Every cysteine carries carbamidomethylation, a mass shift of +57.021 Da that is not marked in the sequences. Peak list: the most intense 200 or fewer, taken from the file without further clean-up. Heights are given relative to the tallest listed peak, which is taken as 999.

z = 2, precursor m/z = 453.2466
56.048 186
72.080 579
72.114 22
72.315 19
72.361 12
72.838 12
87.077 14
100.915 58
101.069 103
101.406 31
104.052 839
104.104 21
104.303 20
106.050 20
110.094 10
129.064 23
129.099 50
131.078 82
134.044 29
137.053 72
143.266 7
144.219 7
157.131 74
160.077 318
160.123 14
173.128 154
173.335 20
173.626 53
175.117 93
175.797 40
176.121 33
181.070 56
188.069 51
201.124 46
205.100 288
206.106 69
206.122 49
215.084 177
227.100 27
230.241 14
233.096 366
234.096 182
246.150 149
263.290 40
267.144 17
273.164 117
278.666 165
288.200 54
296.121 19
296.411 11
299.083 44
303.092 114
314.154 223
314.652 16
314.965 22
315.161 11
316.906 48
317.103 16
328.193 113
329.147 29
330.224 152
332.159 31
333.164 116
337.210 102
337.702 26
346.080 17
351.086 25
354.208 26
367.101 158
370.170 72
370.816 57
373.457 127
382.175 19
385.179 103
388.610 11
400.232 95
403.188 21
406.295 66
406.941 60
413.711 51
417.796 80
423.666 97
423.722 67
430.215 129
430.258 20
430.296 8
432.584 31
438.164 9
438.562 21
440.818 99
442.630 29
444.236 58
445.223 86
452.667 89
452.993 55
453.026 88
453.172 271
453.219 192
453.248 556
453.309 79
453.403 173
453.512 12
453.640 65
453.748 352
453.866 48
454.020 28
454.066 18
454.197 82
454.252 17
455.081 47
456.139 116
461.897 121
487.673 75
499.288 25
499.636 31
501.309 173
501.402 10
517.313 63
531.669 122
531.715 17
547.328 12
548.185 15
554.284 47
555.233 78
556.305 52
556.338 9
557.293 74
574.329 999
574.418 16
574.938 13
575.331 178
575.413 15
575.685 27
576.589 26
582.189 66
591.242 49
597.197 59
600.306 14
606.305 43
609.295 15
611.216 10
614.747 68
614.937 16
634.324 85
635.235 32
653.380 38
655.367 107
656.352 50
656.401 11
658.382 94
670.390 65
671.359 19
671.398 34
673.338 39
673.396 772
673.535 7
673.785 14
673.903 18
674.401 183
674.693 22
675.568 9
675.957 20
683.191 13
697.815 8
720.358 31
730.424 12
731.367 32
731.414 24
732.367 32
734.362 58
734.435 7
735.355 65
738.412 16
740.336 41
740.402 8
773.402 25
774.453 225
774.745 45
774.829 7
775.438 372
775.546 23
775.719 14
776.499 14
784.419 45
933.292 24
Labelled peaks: 175.12: y1 +R, 288.20: y2 +I, 517.31: y4 +QT, 574.33: y5 +G, 673.40: y6 +V, 774.45: y7 +T, 233.10: b2 +MT, 332.16: b3 +V, 731.37: b7, 499.29: y4-H2O, 557.29: y5-NH3, 278.67: y5-H2O 2+, 328.19: y6-H2O 2+, 215.08: b2-H2O, 314.15: b3-H2O, 205.10: a2, 444.24: parent-H2O 2+, 453.25: parent 2+, 173.13: TV-CO internal, 201.12: TV internal, 72.08: imm V, 104.05: imm M, 206.11: a2 isotope, 575.33: y5 isotope
Candidate: MTVGQTIR
Confidence: 0.99
Modifications: none
Formula: C37H68N12O12S
Calculated monoisotopic mass: 904.4800 Da
Explained intensity: 41%

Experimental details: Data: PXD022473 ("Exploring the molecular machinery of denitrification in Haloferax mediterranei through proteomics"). The sample derives from Haloferax mediterranei ATCC 33500. Sample conditions: strain: R-4 (ATCC 33500); material: membrane fraction (detergent micelles); genotype: wild type; treatment: anaerobic with 50 mM nitrate (denitrifying); time: 6 days anaerobic incubation; medium: 20% salt water with 0.5% yeast extract; extract: Triton X-100 solubilised membrane proteins; method: reversed-phase peptide LC, positive ESI QTOF, Auto MS/MS. Digestion of the proteins employed trypsin. The technique used to fragment the peptides was CID.